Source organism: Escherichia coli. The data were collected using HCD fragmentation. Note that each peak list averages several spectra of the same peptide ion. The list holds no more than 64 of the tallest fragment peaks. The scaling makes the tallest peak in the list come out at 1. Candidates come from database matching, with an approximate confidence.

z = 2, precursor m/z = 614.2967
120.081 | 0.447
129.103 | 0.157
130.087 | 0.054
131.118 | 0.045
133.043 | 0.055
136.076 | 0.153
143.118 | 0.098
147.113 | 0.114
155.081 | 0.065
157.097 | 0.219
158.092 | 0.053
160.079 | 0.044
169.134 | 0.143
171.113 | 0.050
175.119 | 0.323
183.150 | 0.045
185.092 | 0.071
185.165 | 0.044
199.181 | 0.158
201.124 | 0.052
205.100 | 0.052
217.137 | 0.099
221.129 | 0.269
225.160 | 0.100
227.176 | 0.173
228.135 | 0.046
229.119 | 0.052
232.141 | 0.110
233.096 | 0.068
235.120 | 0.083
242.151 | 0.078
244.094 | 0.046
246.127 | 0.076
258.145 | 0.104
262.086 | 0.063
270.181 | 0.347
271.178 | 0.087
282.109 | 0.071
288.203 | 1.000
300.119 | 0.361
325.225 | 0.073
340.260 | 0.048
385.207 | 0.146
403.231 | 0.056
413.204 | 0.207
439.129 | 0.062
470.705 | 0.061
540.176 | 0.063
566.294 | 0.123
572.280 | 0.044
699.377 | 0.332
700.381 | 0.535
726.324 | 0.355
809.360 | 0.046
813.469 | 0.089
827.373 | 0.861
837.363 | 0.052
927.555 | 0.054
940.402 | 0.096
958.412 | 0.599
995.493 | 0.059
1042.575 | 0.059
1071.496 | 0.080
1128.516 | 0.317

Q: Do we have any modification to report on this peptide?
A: Yes. On the peptide: carbamidomethylation on C6.

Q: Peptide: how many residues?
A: It has 10 residues.

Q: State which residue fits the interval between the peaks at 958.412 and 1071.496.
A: Gap 113.084: leucine or isoleucine (L/I), residue mass 113.084.

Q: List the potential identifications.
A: VGLMTC[+57.0215]YDLR
P(correct): 99%

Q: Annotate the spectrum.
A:
129.103	a2
133.043	imm C(cam)
136.076	imm Y
143.118	int(GL-CO)
157.097	b2
158.092	y1-NH3
171.113	int(GL)
175.119	y1
201.124	int(DL-CO)
205.100	int(MT-CO)
229.119	int(DL)
233.096	int(MT)
262.086	int(TC[+57.0215])
270.181	b3
271.178	y2-NH3
288.203	y2
403.231	y3
439.129	int(C[+57.0215]YD)
470.705	y7-H2O++
540.176	int(TC[+57.0215]YD)
566.294	y4
726.324	y5
809.360	y6-H2O
827.373	y6
958.412	y7
1071.496	y8
1128.516	y9